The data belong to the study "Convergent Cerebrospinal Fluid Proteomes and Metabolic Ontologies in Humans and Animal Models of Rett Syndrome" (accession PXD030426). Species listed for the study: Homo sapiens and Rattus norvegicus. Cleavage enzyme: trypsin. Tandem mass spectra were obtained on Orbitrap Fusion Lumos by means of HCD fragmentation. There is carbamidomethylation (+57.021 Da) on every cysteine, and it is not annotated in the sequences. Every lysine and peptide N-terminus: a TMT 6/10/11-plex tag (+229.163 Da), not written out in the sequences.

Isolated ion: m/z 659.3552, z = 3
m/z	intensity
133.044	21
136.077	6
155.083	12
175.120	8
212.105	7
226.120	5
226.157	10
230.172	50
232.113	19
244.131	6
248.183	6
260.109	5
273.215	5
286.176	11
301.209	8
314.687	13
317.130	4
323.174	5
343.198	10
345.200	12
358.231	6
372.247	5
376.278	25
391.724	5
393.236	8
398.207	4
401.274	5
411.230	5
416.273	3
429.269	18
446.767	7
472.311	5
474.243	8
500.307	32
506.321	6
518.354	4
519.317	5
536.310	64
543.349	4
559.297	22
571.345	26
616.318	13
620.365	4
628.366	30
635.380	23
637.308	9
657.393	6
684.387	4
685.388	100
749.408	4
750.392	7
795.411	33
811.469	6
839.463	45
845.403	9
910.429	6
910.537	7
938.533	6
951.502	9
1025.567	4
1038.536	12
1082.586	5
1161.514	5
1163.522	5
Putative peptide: AGAAAGGPGVSGVCVCK 99%
Elemental formula: C77[13C]8H144N22[15N]2O25S2 | Calculated monoisotopic mass: 1975.0385 Da | Precursor error: +2.7 ppm | Backbone bonds with an ion: 15 of 16 | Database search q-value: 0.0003 | Organism: Homo sapiens | Neutral mass: 1975.044 Da | Order not shown by the fragments: P8-G9
Labelled peaks:
133.044: Imm-C(cam)
155.083: int. GP
212.105: int. GGP
226.120: int. GVS-H2O
230.172: intact tag
232.113: int. VC-CO
244.131: int. GVS
260.109: int. VC
273.215: a1
301.209: b1
317.130: int. GVC
343.198: int. VSGV
358.231: b2
376.278: y1
398.207: y4^2
401.274: a3
429.269: b3
472.311: a4
500.307: b4
536.310: y2
543.349: a5
571.345: b5
628.366: b6
635.380: y3
657.393: a7
685.388: b7
795.411: y4
811.469: a9
839.463: b9
910.537: a10
938.533: b10
951.502: y6
1025.567: b11
1038.536: y7
1082.586: b12